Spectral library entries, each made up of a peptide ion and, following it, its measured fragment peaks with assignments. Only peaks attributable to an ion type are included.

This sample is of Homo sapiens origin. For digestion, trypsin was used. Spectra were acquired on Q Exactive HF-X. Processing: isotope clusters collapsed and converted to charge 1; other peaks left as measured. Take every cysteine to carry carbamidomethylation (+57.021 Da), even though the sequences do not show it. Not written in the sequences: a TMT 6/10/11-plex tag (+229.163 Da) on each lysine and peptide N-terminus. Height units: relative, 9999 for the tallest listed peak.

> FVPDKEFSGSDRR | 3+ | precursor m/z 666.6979
{102.055, 632} (immonium E), {112.087, 1028} (immonium R-NH3), {120.081, 608} (immonium F), {157.109, 437} (y1-H2O), {158.093, 759} (y1-NH3),
{175.120, 9999} (y1), {230.171, 8388} (whole tag), {313.210, 745} (y2-H2O), {314.194, 513} (y2-NH3), {349.245, 1149} (a1),
{377.240, 3805} (b1), {448.314, 783} (a2), {476.309, 2207} (b2), {646.851, 497} (y9-H2O++), {688.389, 1586} (b4),
{1174.691, 750} (b6), {1293.685, 1195} (y9-NH3), {1310.706, 636} (y9), {1505.764, 445} (y11-NH3), {1667.873, 2129} (b11),
{1795.976, 470} (a12), {1806.934, 975} (b12-NH3), {1823.975, 576} (b12), {1998.091, 3051} (prec)
Probability: 99%

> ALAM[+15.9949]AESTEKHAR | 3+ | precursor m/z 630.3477
{102.055, 547} (immonium E), {110.072, 1141} (immonium H), {112.087, 961} (immonium R-NH3), {157.109, 762} (y1-H2O), {158.093, 557} (y1-NH3),
{175.119, 5644} (y1), {230.171, 9999} (whole tag), {273.213, 1315} (a1), {301.208, 1425} (b1), {386.298, 610} (a2),
{414.291, 785} (b2), {485.330, 687} (b3), {740.475, 490} (y4), {1057.597, 762} (y7), {1411.754, 776} (y11-CH4SO)
Probability: 99%